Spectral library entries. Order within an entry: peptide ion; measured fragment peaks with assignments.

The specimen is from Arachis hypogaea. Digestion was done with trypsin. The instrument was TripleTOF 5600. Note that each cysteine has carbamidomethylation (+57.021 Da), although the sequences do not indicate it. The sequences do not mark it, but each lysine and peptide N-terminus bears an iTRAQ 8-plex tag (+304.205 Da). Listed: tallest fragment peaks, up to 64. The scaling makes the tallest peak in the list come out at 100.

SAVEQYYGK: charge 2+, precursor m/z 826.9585
136.072 2
141.094 2
143.096 3
145.105 3
147.108 3
149.117 1
201.183 10
203.180 3
205.191 3
219.192 8
221.197 2
305.207 3
374.227 1
392.250 4 b1
404.267 1
445.263 2 b2-H2O
451.303 3
451.345 2
452.288 1
463.278 6 b2
463.305 1
508.342 3 y2
533.329 2
562.330 3
562.352 3 b3
671.406 4 y3
672.386 2
691.373 3
691.396 3 b4
736.452 1
774.498 1
791.463 1
796.414 1
805.431 1
808.486 1
819.422 3
819.468 3
834.471 5 y4
876.483 2
945.522 1
947.562 1
962.520 1 y5
982.552 2
983.522 2
1091.566 4 y6
1091.602 2
1145.575 3 b7
1190.665 2
1191.635 1
1202.628 1
1261.696 2 y8
1329.729 2
1348.691 7
1348.752 4
1349.738 4
1349.779 2
1350.723 2
1432.739 2
1433.794 2
1434.729 3
1435.765 2
1490.834 1
1634.894 4
1652.906 100
Reliability: 0.99

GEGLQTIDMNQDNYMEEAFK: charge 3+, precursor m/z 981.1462
110.072 26
136.077 50 Y immonium
138.036 35
143.101 63
145.104 60
147.108 28
160.086 26
161.115 32
162.097 30
163.109 37
169.135 24
175.116 30
201.184 88
203.189 28
219.187 76
219.199 30
221.192 28
229.123 26
255.085 50
259.098 50
305.202 29
305.218 37
323.217 23
362.232 47 b1
418.295 28
420.244 24
451.304 70
451.325 94 y1
463.282 24 a2
468.201 23
491.265 76
548.298 67 b3
598.381 48 y2
598.404 66
604.202 23
633.374 32
633.410 22
646.403 22
661.383 78 b4
669.404 27
669.456 32
716.390 32
789.441 100 b5
789.467 26
798.477 26 y4
839.415 26
872.458 52
872.500 24
890.466 26
890.510 45
927.506 56 y5
961.551 22
962.500 27
985.549 40 b7-H2O
1003.563 28 b7
1058.527 24
1072.526 21
1118.573 37
1118.618 37 b8
1119.597 24
1119.668 24
1249.661 26 b9
1250.634 27
1364.665 22
Reliability: 0.99